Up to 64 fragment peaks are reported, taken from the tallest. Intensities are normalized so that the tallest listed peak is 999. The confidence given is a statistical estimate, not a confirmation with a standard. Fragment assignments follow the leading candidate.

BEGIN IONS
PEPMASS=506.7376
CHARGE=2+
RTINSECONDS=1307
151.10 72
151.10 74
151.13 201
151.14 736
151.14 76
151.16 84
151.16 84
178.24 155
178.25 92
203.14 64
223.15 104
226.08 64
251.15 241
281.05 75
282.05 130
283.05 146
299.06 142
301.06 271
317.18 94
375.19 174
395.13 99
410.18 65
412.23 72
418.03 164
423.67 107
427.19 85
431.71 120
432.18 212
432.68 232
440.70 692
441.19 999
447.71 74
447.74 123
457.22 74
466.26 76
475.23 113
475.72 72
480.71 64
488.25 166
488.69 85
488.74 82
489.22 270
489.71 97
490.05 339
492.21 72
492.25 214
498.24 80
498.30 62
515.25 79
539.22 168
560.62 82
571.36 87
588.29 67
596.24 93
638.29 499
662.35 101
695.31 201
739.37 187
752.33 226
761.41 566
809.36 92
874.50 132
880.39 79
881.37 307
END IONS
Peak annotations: 375.19 is y3, 410.18 is b4, 432.18 is b8-H2O 2+, 432.68 is b8-NH3 2+, 441.19 is b8 2+, 539.22 is b5, 638.29 is b6, 752.33 is b7, 881.37 is b8
Proposed peptide: SHGQEVNEL
Estimated confidence: very strong, 99%
Modifications: none
Monoisotopic mass: 1011.4621 Da
Error: -1.5 ppm
Intensity explained: 26%
Cleavages seen: 5 of 8
Protein: Protein Spindly (SPDL1, Q96EA4)
Protein positions: 101-109
Neutral mass: 1011.461 Da

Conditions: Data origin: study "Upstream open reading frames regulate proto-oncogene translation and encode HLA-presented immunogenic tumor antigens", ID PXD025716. Organism: Homo sapiens. The peptides under study were measured in the absence of a protease digestion step. The fragmentation method was CID.